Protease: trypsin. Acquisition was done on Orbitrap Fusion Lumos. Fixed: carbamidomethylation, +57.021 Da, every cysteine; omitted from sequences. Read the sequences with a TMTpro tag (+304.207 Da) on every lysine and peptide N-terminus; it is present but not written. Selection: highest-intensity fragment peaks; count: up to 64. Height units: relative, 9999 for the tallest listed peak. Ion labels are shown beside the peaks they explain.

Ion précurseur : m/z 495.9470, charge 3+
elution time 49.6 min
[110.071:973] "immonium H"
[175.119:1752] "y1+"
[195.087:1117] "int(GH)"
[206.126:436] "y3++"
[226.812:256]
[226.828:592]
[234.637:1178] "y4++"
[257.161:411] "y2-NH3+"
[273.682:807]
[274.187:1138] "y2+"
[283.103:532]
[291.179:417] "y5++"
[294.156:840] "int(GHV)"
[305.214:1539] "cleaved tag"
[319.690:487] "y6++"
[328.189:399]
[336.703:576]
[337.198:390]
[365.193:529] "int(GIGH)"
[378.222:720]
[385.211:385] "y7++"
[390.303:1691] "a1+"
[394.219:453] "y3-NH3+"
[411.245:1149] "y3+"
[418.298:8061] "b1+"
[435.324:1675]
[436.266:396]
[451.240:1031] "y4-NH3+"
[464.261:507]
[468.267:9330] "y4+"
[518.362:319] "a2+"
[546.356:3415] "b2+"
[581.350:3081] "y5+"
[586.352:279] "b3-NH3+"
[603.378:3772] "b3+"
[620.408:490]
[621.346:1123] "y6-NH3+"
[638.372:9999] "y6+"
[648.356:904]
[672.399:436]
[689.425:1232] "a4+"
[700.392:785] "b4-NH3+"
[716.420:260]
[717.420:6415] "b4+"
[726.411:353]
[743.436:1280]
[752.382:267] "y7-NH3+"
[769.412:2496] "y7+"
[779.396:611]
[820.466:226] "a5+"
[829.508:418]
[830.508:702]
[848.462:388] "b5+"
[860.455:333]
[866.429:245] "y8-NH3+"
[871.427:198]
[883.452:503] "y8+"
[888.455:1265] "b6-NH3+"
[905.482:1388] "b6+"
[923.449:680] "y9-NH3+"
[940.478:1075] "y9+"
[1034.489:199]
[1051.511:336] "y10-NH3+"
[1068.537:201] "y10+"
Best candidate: LQGNMGIGHVR (99%)
Formula: C57[13C]7H109N19[15N]2O17S | Error: -1.0 ppm | Matched intensity: 85%